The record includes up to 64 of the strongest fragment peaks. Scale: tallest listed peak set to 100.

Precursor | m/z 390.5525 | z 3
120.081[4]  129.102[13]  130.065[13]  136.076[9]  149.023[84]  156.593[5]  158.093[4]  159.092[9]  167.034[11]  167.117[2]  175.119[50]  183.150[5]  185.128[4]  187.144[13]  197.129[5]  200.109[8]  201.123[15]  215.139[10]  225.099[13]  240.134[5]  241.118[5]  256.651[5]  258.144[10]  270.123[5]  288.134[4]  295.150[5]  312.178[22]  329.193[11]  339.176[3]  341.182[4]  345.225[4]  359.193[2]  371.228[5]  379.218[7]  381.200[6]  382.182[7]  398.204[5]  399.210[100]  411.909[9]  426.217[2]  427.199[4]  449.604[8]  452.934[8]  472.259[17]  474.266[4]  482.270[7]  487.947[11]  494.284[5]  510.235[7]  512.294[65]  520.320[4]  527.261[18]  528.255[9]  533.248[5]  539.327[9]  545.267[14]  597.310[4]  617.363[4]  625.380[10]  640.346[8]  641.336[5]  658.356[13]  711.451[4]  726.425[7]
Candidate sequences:
  KEWTLLSHR, probability 99%
Mods: none
Chemical formula: C53H84N16O14
Calculated mass: 1168.6353 Da
Explained intensity: 60%
Bonds covered: 7 of 8
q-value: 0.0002
From protein: Endonuclease III (nth, P9WQ11)
Position in protein: 181-189
Measured neutral mass: 1168.636 Da
Peak assignments:
mz,ion
156.593,y2²⁺
158.093,y1-NH3
159.092,immonium W
175.119,y1
187.144,int TL-CO
197.129,int TL-H2O
200.109,y3²⁺
201.123,int LS
215.139,int TL
225.099,int SH
240.134,b2-H2O
241.118,b2-NH3
256.651,y4²⁺
258.144,b2
270.123,int WT-H2O
288.134,int WT
295.150,y2-NH3
312.178,y2
381.200,y3-H2O
382.182,y3-NH3
399.210,y3
426.217,b3-H2O
427.199,b3-NH3
494.284,y4-H2O
512.294,y4
527.261,b4-H2O
545.267,b4
625.380,y5
640.346,b5-H2O
658.356,b5
726.425,y6

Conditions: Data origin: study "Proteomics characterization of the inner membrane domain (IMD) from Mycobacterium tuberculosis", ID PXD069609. The sample material stems from Mycobacterium tuberculosis TBR27. Sample conditions: material: inner membrane domain fraction; medium: Middlebrook 7H9 with OADC. Digest: trypsin. Instrument = Q Exactive.